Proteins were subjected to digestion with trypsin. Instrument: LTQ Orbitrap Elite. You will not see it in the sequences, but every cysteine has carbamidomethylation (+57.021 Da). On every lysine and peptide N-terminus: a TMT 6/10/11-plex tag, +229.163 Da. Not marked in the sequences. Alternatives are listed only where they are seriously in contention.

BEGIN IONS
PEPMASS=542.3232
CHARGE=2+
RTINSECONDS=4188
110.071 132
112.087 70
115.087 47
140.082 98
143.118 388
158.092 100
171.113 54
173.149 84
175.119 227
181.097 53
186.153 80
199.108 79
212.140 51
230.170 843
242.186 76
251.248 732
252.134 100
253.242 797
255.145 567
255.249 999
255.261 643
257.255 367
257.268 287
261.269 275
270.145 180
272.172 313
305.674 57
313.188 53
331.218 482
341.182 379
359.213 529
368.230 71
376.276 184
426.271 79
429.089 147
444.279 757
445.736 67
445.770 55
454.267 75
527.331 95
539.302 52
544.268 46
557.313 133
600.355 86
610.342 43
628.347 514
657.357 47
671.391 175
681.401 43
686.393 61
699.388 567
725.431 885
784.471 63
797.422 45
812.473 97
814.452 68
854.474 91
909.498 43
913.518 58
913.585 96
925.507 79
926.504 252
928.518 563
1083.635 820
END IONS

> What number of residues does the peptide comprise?
8 residues long.

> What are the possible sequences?
1. EPTAALPR, probability 99%

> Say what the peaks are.
  112.09 Imm-R-17
  158.09 y1-17
  175.12 y1
  230.17 cleaved tag
  252.13 int. PTA-18
  255.15 y2-17
  270.15 int. PTA
  272.17 y2
  331.22 a1
  341.18 int. PTAA
  359.21 b1
  368.23 y3-17
  454.27 int. PTAAL
  527.33 y5
  539.30 b3-18
  557.31 b3
  600.36 a4
  610.34 b4-18
  628.35 b4
  671.39 a5
  699.39 b5
  725.43 y7
  812.47 b6
  1083.64 precursor

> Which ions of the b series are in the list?
b1, b3, b4, b5 and b6.

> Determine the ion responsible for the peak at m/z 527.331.
The signal at m/z 527.331 corresponds to y5, namely the last 5 residues (AALPR), charge 1+.